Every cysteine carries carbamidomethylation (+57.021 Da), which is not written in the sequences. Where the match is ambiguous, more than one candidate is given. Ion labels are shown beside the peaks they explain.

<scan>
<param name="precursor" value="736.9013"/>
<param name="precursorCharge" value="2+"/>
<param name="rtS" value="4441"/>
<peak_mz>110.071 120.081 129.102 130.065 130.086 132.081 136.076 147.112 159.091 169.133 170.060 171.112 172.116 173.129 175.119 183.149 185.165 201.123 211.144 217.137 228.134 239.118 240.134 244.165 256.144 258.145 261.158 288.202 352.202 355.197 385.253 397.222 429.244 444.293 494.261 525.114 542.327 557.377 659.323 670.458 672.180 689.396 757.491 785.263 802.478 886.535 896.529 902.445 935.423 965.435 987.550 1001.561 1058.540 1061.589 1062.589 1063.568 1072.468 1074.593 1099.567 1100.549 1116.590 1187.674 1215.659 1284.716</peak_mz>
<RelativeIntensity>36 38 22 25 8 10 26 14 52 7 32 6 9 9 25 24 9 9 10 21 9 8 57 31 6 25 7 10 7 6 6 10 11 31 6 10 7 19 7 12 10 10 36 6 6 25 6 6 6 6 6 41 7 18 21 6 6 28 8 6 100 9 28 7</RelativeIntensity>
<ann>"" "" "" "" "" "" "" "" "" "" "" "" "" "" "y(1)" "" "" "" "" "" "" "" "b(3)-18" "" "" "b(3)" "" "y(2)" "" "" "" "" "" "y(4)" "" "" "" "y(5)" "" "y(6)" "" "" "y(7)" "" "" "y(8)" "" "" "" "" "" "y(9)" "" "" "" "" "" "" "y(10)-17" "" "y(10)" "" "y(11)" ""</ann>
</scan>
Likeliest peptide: GSLVDDESLIGVLR, firm, 99%
Elemental formula: C63H109N17O23; Calculated monoisotopic mass: 1471.7882 Da; Mass error: -0.1 ppm; Intensity explained: 38%; Bonds covered: 10 of 13; Order taken from the database: G1-L3, G11-V12
Likely interfering peptide: WPISGQLFLGQPK (2+, m/z 735.91): y(1) 147.112, y(2) 244.165, b(3) 397.222, y(4) 429.244, y(5) 542.327, y(6) 689.396, y(7) 802.478, y(10) 1074.593, y(11) 1187.674

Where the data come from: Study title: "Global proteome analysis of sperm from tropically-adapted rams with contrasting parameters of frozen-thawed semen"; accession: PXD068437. Sample: Ovis aries. Label-free shotgun proteomics of sperm from tropically adapted hair rams classified as high or low semen freezability based on the loss of post-thaw motility. Each ram contributed two pooled sperm samples, from odd- and even-numbered collection days, each run in technical duplicate. The aim was to find proteins linked to sperm cryotolerance. Sample details: strain: hair sheep. The protein sample was treated with trypsin for digestion. Spectra were acquired on Q Exactive Plus.